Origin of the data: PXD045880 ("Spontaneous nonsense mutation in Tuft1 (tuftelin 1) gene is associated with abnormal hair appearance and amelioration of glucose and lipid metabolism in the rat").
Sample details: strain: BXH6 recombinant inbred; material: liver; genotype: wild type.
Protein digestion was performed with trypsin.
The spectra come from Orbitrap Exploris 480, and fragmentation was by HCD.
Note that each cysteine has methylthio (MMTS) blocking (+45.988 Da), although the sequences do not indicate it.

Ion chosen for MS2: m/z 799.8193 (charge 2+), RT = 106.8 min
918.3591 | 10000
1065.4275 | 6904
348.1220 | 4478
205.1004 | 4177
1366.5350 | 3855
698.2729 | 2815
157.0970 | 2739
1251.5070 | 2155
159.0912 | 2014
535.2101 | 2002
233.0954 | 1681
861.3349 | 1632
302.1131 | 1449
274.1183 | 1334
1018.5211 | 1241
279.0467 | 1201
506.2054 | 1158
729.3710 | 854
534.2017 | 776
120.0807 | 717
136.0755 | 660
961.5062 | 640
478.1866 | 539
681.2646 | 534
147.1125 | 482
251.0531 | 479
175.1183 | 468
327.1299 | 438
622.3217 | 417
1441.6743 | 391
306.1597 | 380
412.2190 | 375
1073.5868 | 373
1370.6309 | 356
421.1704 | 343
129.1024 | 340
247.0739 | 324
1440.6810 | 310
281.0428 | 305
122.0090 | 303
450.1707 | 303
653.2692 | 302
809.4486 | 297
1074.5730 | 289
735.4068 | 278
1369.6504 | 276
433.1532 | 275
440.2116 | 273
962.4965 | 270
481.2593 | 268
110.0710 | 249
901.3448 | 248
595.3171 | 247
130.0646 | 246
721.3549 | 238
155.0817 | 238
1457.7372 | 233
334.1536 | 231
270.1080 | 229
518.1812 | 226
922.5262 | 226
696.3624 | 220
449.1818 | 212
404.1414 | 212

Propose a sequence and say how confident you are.
TMDWFGYYGGPCR
Certainty: near certain
Could also be: none

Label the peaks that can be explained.
175.1183 [y1], 421.1704 [y3], 478.1866 [y4], 535.2101 [y5], 698.2729 [y6], 861.3349 [y7], 918.3591 [y8], 1065.4275 [y9], 1251.5070 [y10], 1366.5350 [y11], 233.0954 [b2], 348.1220 [b3], 534.2017 [b4], 681.2646 [b5], 901.3448 [b7], 404.1414 [y3-NH3], 518.1812 [y5-NH3], 205.1004 [a2], 506.2054 [a4], 155.0817 [internal GP], 247.0739 [internal MD], 274.1183 [internal DW-CO], 302.1131 [internal DW], 306.1597 [internal WF-CO], 334.1536 [internal WF], 433.1532 [internal MDW], 449.1818 [internal DWF], 120.0807 [immonium F], 136.0755 [immonium Y], 159.0912 [immonium W]

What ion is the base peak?
That peak, m/z 918.3591, is y8: the last 8 residues (GYYGGPCR), charge 1+.

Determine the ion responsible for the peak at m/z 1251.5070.
Ion y10 is the peak at m/z 1251.5070: the last 10 residues (WFGYYGGPCR), charge 1+.

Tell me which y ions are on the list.
y1, y3, y4, y5, y6, y7, y8, y9, y10 and y11.